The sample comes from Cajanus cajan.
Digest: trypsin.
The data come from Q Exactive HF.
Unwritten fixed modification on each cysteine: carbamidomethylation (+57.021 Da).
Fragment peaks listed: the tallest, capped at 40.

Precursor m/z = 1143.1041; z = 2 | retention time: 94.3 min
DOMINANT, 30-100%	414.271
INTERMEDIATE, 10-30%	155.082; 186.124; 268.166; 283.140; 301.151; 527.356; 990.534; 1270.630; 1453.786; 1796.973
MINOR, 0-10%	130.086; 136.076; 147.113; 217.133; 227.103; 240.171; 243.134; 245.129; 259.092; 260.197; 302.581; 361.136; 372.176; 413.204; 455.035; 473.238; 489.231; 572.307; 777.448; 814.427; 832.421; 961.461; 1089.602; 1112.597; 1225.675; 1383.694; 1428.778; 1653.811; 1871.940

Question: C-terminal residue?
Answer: K = lysine.

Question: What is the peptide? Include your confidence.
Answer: TSDGKPFVEVLEENNVIPGIK
Certainty: 99%

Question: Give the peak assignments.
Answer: 147.113 (y1 +K), 260.197 (y2 +I), 414.271 (y4 +PG), 527.356 (y5 +I), 1112.597 (y10), 1225.675 (y11 +L), 1453.786 (y13 +EV), 1796.973 (y16 +PFV), 361.136 (b4), 489.231 (b5 +K), 832.421 (b8 +PFV), 961.461 (b9 +E), 1871.940 (b17), 130.086 (y1-NH3), 155.082 (int. PG), 186.124 (int. GK), 217.133 (int. PF-CO), 243.134 (int. LE), 245.129 (int. PF), 259.092 (int. EE), 268.166 (int. IPG), 301.151 (int. DGK), 372.176 (int. LEE), 473.238 (int. PFVE), 572.307 (int. PFVEV)

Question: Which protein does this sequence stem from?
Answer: Fructose-bisphosphate aldolase (KK1_006127, A0A151U2K0), residues 83 to 103.

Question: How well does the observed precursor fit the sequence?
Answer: Theory gives m/z 1143.1048; the error is then -0.6 ppm.

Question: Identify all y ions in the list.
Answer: y1, y2, y4, y5, y10, y11, y13 and y16.

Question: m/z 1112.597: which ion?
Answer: You are looking at y10 at m/z 1112.597, which corresponds to the last 10 residues (EENNVIPGIK), charge 1+.